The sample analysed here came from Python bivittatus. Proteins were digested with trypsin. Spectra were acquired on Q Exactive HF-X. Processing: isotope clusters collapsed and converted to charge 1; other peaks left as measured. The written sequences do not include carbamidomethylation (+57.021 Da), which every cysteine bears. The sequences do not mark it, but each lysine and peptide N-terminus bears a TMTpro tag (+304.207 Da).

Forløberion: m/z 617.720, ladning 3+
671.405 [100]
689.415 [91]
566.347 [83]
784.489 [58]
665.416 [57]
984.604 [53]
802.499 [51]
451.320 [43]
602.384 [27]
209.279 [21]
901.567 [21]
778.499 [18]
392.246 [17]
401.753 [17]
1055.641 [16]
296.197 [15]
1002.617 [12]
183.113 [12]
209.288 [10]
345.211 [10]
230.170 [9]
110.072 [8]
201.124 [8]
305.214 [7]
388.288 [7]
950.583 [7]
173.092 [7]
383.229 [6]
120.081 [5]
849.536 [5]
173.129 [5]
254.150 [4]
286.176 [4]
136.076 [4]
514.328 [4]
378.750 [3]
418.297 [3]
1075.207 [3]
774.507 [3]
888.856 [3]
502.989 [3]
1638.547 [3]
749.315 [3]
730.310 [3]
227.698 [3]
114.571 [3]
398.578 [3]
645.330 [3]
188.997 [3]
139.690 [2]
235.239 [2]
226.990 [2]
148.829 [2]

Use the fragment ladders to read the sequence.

The precursor at m/z 617.720 with charge 3+ has a neutral mass of 1850.138 Da.

y-ion ladder, read starting at the C-terminus, from H2O plus a proton (19.018):
y1 451.320: +432.302 = K(+304.21)
y2 566.347: +115.027 = D
y3 665.416: +99.069 = V
y4 778.499: +113.083 = L/I
y5 849.536: +71.037 = A
y6 950.583: +101.047 = T
From: last y ion; to: whole peptide (MH+); difference: 900.56 = a gap, not read here

b-ion ladder, read starting at the N-terminus, from a single proton (1.007):
b1 392.246: +391.239 = S with the terminal +304.21
b3 602.384: +210.138 = a gap consistent with L/I + P
b4 689.415: +87.031 = S
b5 802.499: +113.084 = L/I
b6 901.567: +99.068 = V
b7 1002.617: +101.050 = T

Result: S[gap 210.138]SLVTALVDK, incomplete where a mass is shown. L = Leu or Ile.

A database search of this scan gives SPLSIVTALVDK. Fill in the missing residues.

210.138 Da is PL, whose residues add up to 210.137.
Its calculated mass is 1850.137 Da, and the precursor gives 1850.138.

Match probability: 99%
Annotated peaks:
173.092	int. TA
173.129	int. LS-28
183.113	int. LS-18
201.124	int. LS
286.176	int. TAL
305.214	intact tag
392.246	b(1)
451.320	y(1)
566.347	y(2)
602.384	b(3)
665.416	y(3)
671.405	b(4)-18
689.415	b(4)
774.507	a(5)
778.499	y(4)
784.489	b(5)-18
802.499	b(5)
849.536	y(5)
901.567	b(6)
950.583	y(6)
984.604	b(7)-18
1002.617	b(7)
1055.641	b(8)-18